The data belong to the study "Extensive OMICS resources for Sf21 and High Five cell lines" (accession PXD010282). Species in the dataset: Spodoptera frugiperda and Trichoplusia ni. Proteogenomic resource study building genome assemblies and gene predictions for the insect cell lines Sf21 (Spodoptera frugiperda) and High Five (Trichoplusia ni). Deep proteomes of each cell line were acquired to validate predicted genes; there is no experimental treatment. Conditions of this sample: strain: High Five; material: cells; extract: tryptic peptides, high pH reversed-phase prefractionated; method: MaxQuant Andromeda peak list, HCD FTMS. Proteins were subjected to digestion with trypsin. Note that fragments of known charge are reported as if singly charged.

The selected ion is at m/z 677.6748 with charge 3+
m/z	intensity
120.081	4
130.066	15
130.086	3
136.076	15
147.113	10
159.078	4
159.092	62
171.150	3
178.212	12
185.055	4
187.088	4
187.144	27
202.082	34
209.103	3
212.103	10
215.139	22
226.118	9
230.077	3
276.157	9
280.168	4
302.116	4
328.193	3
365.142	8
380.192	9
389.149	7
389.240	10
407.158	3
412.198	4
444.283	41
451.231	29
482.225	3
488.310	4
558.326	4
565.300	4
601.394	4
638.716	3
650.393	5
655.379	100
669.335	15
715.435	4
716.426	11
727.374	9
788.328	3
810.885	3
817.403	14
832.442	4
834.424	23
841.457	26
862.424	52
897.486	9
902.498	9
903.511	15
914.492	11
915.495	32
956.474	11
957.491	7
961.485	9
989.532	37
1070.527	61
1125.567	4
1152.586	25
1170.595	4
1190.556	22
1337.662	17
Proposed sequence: LEHAPQWVNDWPNPSIK (99%)
Modified residues: none
Chemical formula: C94H135N25O26
Bond coverage: 10 of 16
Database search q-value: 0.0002
Taxon: Trichoplusia ni
Order taken from the database: L1-H3, P5-W7, P14-I16
Interpreted peaks:
655.379: y6
159.092: immonium W
1070.527: y9
862.424: b7
444.283: y4
202.082: ND-CO internal
451.231: b4
841.457: y7
1152.586: y10-NH3
834.424: a7
215.139: a2
1190.556: b10
1337.662: y11-H2O
669.335: y11-H2O++
817.403: y14-H2O++
956.474: y8
212.103: PN internal
147.113: y1
380.192: b3
226.118: b4++
961.485: b8
558.326: y5
412.198: PQW internal
302.116: DW internal
230.077: ND internal
209.103: HA internal
130.086: y1-NH3
328.193: y6++